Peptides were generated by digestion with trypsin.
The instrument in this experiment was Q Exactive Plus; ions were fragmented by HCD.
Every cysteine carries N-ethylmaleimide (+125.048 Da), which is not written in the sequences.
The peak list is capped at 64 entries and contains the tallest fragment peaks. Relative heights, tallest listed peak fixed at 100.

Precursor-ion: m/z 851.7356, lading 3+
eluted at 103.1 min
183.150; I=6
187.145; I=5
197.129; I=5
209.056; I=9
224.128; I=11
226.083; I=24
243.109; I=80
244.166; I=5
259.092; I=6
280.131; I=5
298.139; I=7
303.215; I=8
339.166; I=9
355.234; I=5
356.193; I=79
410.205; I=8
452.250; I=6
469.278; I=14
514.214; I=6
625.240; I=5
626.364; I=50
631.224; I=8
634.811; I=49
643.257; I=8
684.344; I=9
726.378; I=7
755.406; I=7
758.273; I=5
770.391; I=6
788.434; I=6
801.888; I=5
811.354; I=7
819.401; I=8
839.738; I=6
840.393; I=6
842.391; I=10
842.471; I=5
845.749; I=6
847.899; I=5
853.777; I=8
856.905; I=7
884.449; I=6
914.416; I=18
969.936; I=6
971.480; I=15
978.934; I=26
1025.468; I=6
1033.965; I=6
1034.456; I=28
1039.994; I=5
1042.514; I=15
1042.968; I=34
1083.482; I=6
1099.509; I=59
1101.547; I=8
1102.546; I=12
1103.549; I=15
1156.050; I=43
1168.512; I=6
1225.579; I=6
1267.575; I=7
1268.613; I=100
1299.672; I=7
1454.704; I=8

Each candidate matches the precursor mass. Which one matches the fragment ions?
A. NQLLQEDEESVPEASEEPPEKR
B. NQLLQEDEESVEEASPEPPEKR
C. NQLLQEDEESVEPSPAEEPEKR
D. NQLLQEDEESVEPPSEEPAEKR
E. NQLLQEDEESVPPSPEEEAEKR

A fits best. Matched b and y ions by option: 19 for A, 17 for B, 16 for C, 16 for D and 15 for E.

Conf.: high, 99%
Fragment annotation:
ion	m/z
VP internal	197.13
b2-17	226.08
b2	243.11
EE internal	259.09
PEA-18 internal	280.13
PEA internal	298.14
y2	303.22
b3-17	339.17
QLL internal	355.23
b3	356.19
b4-17	452.25
b4	469.28
PEASE internal	514.21
y5	626.36
y11^2+	634.81
PEASEE internal	643.26
y12^2+	684.34
b6	726.38
y6	755.41
y15-18^2+	847.90
y15^2+	856.91
y7	884.45
y16^2+	914.42
y17-18^2+	969.94
y8	971.48
y17^2+	978.93
y18-18^2+	1033.97
y18-17^2+	1034.46
y9	1042.51
y18^2+	1042.97
y20^2+	1156.05
b10-18	1168.51
b11-18	1267.58
y11	1268.61
y13	1454.70